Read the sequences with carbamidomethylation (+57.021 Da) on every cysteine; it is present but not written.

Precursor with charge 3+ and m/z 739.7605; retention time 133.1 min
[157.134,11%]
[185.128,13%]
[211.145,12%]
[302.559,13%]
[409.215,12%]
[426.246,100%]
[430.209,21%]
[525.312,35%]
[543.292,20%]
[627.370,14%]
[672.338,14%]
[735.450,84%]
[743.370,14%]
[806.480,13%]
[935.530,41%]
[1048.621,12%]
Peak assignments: a2 = 157.134, b2 = 185.128, internal LP = 211.145, y4-NH3 = 409.215, y4 = 426.246, internal PGFQ = 430.209, y5 = 525.312, internal PGFQI = 543.292, b6 = 627.370, internal PGFQIE = 672.338, y7 = 735.450, y8 = 806.480, y9 = 935.530, y10 = 1048.621
First choice: ALVTELLPGFQIEAPLVPPGR
Confidence: highly likely, 90%
Modified residues: none
Chemical formula: C104H169N25O28
Monoisotopic mass: 2216.2569 Da
Intensity explained: 94%
Backbone bonds with an ion: 8 of 20
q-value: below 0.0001
Observed mass: 2216.260 Da
Residues whose order the peaks leave open: A1-L2, V3-L6, L7-Q11, P15-L16, P18-R21

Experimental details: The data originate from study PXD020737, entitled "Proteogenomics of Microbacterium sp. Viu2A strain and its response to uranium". Biological source: Microbacterium sp. The sample: strain: Viu2A. The proteins were cleaved with trypsin. Acquisition was done on Q Exactive HF.